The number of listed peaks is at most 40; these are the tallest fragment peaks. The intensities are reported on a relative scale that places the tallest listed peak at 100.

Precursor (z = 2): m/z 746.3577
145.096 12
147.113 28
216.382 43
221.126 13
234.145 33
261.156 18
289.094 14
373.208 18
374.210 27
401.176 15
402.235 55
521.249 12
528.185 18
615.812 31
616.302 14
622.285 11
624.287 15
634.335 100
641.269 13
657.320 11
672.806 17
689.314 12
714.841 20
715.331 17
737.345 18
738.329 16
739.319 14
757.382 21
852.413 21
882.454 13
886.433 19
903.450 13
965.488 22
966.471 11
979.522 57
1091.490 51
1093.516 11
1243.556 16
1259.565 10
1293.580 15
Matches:
- FTDELEHVESASK | 90%
Modifications: none
Molecular formula: C64H98N16O25
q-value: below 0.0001
Protein match: Protein diaphanous homolog 2 (DIAPH2, A0A3Q1MNK0)
Location: 883-895
Protein's organism: Bos taurus
Stretches of unproven order: D3-L5, H7-V8, E9-A11
Peaks accounted for: y1 147.113 | a2 221.126 | y2 234.145 | y4-18 374.210 | y5 521.249 | y11^2 622.285 | y12^2 672.806 | precursor-18^2 737.345 | y7 757.382 | y8 886.433 | y11 1243.556
Likely also present: DM(+15.99)HQILDAYENK, 2+, precursor 746.84. Ions: y2 261.156 | b4 528.185 | b5 641.269 | y6 739.319 | y8 965.488

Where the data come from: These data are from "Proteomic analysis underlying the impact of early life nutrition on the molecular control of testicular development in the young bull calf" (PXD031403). Biological source: Bos taurus. Testis tissue homogenized, digested with PreOmics iST kit; label-free DDA on Q Exactive HF-X with M-Class UPLC, C18 column, 85 min gradient. Sample details: material: testes parenchyma. The protein sample was treated with trypsin for digestion. MS/MS fragmentation: HCD.